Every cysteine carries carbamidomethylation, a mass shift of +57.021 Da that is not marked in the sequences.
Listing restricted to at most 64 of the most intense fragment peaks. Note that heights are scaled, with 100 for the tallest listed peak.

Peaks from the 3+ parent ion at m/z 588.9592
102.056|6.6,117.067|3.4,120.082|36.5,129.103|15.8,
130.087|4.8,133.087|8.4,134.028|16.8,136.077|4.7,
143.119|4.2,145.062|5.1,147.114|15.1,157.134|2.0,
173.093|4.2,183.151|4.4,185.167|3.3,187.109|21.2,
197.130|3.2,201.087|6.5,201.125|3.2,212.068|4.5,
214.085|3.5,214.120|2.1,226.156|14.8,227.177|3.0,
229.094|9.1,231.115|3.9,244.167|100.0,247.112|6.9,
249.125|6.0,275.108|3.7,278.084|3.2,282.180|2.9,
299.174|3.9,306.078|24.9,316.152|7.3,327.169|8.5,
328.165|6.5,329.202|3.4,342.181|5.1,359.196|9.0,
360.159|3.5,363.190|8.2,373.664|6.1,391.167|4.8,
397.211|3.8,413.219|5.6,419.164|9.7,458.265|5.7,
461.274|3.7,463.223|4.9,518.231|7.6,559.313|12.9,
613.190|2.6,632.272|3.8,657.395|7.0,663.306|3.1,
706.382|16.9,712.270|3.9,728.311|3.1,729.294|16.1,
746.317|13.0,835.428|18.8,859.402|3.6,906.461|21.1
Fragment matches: y1 +K (147.11); y2 +P (244.17); y3 +D (359.20); y4 +V (458.27); y5 +T (559.31); y6 +F (706.38); y7 +E (835.43); y8 +A (906.46); b2 +SG (145.06); b6 (632.27); b7 +N (746.32); b8 +L (859.40); y1-H2O (129.10); y1-NH3 (130.09); y2-H2O (226.16); b7-H2O (728.31); b7-NH3 (729.29); a2 (117.07); int. AE-CO (173.09); int. AE (201.09); int. TV (201.13); int. FT-H2O (231.12); int. FT (249.13); int. NLA (299.17); int. TVD (316.15); int. FTVD (463.22); imm. E (102.06); imm. F (120.08)
Call: SGCIVN(deam)NLAEFTVDPK [60%] / SGCIVNN(deam)LAEFTVDPK [40%]
Source protein: Filamin-B (FLNB, O75369)
Protein positions: 658-673

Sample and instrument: Taxon: Homo sapiens. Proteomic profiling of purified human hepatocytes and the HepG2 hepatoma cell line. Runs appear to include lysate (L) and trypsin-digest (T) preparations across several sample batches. The protein sample was treated with trypsin for digestion. The fragmentation method was HCD.